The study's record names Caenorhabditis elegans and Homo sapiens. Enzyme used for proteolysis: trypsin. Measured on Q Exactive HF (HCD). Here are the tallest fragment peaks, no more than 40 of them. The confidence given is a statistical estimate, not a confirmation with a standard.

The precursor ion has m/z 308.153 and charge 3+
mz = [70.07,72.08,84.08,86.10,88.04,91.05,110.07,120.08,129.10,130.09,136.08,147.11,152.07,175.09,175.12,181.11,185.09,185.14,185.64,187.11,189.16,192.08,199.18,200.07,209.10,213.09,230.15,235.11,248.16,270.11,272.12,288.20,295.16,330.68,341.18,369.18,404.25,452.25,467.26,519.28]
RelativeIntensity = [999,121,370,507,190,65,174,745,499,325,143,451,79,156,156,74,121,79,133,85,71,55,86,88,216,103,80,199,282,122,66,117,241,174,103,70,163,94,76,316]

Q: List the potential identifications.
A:
* DFAHASFK | 98%

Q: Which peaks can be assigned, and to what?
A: y1 = 147.11, y4 = 452.25, y5²⁺ = 295.16, y6²⁺ = 330.68, y1-H2O = 129.10, y1-NH3 = 130.09, a1 = 88.04, a2 = 235.11, imm. K-NH3 = 84.08, imm. H = 110.07, imm. F = 120.08

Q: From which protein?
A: Isocitrate dehydrogenase [NADP] (idh-1, H9G2T4, Caenorhabditis elegans), residues 214 to 221.

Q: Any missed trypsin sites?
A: Missed sites: 0.